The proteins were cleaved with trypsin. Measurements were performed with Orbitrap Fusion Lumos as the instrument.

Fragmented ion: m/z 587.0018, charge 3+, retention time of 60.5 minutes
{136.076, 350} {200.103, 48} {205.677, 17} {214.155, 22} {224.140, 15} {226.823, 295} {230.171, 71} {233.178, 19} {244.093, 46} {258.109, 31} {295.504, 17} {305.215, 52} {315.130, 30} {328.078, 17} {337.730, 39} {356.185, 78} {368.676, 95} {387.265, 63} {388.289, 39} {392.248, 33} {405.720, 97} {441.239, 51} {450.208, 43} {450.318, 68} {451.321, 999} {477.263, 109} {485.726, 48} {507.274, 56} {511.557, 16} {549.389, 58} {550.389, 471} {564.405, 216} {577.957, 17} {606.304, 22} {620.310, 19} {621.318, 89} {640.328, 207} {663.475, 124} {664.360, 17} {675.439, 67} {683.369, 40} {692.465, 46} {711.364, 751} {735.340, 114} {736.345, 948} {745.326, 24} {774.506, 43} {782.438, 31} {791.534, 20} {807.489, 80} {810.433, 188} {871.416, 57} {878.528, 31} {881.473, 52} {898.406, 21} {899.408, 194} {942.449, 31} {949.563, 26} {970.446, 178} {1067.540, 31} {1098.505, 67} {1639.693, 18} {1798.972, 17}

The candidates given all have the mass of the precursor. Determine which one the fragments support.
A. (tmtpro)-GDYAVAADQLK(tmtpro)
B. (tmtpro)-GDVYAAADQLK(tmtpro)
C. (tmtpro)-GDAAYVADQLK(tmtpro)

Option A, (tmtpro)-GDYAVAADQLK(tmtpro).

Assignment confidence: secure
Assignments: 451.321 y1, 711.364 b4, 136.076 imm(Y), 564.405 y2, 640.328 b3, 810.433 b5, 477.263 b2, 807.489 y4, 675.439 y3-NH3, 881.473 b6, 305.215 cleaved tag, 692.465 y3, 244.093 int. DQ, 683.369 a4, 258.109 int. AAD, 1067.540 b8, 878.528 y5, 782.438 a5, 315.130 int. ADQ, 949.563 y6
Further peaks fit a co-eluting peptide: (tmtpro)-SDNDYAQLVK(tmtpro) (3+, m/z 587.66): 507.274 b2, 550.389 y2, 621.318 b3, 663.475 y3, 736.345 b4, 791.534 y4, 899.408 b5, 970.446 b6, 1098.505 b7